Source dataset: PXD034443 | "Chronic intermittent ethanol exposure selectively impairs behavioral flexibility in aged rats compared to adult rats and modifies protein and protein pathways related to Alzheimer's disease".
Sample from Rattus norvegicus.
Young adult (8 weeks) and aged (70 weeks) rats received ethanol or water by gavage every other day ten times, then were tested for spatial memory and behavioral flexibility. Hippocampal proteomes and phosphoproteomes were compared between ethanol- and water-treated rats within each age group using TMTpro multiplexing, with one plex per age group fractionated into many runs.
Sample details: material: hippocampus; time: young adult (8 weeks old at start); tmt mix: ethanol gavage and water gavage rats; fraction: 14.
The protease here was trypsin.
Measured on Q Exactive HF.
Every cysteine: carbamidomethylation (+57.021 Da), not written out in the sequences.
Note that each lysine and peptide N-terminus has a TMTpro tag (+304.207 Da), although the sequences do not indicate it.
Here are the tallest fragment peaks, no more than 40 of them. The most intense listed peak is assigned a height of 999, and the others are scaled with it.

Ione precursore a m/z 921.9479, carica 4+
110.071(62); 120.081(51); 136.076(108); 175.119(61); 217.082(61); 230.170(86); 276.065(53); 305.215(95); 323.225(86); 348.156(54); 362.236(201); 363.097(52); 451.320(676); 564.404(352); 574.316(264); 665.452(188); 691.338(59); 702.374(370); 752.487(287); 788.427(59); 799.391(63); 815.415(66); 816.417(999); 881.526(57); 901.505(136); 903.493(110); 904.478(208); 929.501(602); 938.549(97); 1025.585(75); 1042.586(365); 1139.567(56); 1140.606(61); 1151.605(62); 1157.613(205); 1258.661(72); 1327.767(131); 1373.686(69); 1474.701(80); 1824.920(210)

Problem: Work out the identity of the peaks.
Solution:
* 451.320 = y1
* 564.404 = y2
* 665.452 = y3
* 752.487 = y4
* 881.526 = y5
* 938.549 = y6
* 1025.585 = y7
* 1140.606 = y8
* 1474.701 = y11
* 362.236 = b1
* 574.316 = b3
* 702.374 = b4
* 816.417 = b5
* 929.501 = b6
* 1042.586 = b7
* 1157.613 = b8
* 1258.661 = b9
* 1373.686 = b10
* 799.391 = b5-NH3
* 788.427 = a5
* 901.505 = a6
* 217.082 = internal DT
* 276.065 = internal CD
* 363.097 = internal SCD
* 136.076 = Y immonium
* 305.215 = intact tag

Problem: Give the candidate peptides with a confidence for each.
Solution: GPDQNILDTDNSSATYTISSCDSGESTLK
How sure: secure, 99%

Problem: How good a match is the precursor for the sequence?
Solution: The error is +0.5 ppm relative to the theoretical m/z of 921.9474.

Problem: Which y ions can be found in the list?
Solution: y1, y2, y3, y4, y5, y6, y7, y8 and y11.

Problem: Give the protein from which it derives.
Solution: Kalirin (Kalrn, P97924), residues 2479 to 2507.